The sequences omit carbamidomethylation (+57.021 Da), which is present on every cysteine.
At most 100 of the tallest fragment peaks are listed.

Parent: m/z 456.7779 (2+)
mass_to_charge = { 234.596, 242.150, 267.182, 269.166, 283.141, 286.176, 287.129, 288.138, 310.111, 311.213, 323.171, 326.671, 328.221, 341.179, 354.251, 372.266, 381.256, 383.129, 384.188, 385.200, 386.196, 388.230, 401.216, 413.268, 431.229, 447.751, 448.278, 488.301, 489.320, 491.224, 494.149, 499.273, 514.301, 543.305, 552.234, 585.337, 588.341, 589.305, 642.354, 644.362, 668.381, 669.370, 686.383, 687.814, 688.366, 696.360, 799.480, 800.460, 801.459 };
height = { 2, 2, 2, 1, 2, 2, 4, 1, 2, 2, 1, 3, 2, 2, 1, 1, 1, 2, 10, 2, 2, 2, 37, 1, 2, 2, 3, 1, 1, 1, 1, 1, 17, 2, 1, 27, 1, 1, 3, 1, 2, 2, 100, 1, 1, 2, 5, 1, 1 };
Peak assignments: 401.216 [y3], 514.301 [y4], 585.337 [y5], 686.383 [y6], 799.480 [y7], 328.221 [b3], 384.188 [y3-NH3], 668.381 [y6-H2O], 381.256 [b4-H2O], 286.176 [int ITA]
Matches:
1) LITAIPER (medium, 70%)
2) ILTALPER (very low, 30%)
Leucine and isoleucine cannot be told apart here.

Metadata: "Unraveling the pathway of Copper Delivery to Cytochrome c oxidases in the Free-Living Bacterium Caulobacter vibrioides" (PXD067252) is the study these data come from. Derived from Caulobacter vibrioides NA1000. Proteins were subjected to digestion with trypsin. Measured on timsTOF Pro.